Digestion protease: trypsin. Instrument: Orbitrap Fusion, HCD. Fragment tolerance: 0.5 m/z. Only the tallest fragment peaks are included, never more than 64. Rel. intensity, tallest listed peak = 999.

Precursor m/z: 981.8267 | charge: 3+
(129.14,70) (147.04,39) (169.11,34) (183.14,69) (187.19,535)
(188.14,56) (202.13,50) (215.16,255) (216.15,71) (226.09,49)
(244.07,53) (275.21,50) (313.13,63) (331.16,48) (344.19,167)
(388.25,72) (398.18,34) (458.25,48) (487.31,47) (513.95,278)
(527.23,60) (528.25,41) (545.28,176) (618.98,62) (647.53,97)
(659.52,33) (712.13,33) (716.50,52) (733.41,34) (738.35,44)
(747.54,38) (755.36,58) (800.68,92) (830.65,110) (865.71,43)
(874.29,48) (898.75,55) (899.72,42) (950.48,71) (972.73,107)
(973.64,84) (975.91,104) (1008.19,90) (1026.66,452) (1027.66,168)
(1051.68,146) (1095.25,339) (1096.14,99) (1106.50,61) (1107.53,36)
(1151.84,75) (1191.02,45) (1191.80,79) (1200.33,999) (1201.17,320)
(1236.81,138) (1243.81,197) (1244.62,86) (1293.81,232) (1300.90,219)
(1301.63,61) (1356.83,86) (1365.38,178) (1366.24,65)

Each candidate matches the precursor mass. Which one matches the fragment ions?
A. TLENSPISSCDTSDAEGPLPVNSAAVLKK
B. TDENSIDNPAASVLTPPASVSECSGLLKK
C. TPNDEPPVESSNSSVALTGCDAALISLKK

It's A: TLENSPISSCDTSDAEGPLPVNSAAVLKK. Ion matches (b and y): 29 for A, 5 for B and 4 for C.

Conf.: very high
Matched peaks: 1200.33 y24++, 187.19 a2, 1026.66 y10, 1095.25 y22++, 513.95 y10++, 215.16 b2, 1293.81 y13, 1300.90 y26++, 1243.81 y25++, 1365.38 y27++, 545.28 b5, 1027.66 y10 isotope, 344.19 b3, 1051.68 y21++, 1236.81 y12, 830.65 y8, 975.91 parent-H2O+++, 647.53 y13++, 800.68 y24+++, 1008.19 y20++ or b20++, 1151.84 y23++, 388.25 y3, 950.48 b19-H2O++, 129.14 y1-H2O, 618.98 y12++, 527.23 b5-H2O, 755.36 b7, 716.50 y7, 275.21 y2, 458.25 b4, 487.31 y4, 738.35 b7-NH3, 147.04 y1, 747.54 y15++, 712.13 y14++